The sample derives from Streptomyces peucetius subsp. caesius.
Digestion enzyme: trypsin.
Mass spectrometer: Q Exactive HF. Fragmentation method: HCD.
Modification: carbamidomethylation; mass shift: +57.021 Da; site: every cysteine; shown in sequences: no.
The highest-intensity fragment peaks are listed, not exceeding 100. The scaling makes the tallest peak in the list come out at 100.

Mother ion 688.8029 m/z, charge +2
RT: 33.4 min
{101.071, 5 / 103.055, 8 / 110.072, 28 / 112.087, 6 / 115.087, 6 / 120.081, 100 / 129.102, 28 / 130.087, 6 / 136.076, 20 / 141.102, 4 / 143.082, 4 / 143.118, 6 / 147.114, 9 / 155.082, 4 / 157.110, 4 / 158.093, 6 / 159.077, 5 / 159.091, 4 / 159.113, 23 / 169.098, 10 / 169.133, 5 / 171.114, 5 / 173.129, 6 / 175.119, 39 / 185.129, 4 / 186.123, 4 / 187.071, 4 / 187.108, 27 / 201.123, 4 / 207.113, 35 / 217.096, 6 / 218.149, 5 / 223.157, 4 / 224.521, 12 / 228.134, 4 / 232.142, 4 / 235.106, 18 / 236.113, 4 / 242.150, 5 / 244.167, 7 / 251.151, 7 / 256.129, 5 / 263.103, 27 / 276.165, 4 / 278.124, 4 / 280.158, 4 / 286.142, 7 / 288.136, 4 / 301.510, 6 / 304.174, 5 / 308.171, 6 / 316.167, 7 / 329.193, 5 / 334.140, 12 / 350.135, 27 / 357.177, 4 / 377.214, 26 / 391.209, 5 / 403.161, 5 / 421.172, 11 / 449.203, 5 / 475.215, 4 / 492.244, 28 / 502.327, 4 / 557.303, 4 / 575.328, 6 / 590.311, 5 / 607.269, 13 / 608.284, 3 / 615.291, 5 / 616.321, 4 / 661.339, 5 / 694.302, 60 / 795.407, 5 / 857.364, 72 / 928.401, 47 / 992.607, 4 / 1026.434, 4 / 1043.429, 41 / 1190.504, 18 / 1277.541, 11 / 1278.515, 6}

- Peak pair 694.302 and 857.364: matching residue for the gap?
  Delta = 163.062; match: tyrosine (Y) (residue mass 163.063).

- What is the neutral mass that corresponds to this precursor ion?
  Applying (m/z − 1.00728) × 2 yields 1375.591 Da.

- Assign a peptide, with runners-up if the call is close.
    VSFDAYSDDTTR (99%)

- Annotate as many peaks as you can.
  175.119 → y1
276.165 → y2
377.214 → y3
492.244 → y4
607.269 → y5
694.302 → y6
857.364 → y7
928.401 → y8
1043.429 → y9
1190.504 → y10
1277.541 → y11
187.108 → b2
449.203 → b4
157.110 → y1-18
158.093 → y1-17
475.215 → y4-17
169.098 → b2-18
316.167 → b3-18
159.113 → a2
159.077 → int DA-28
187.071 → int DA
207.113 → int SF-28
217.096 → int SF-18
235.106 → int SF
263.103 → int FD
334.140 → int FDA
350.135 → int SFD
421.172 → int SFDA
112.087 → immonium R-17
120.081 → immonium F
136.076 → immonium Y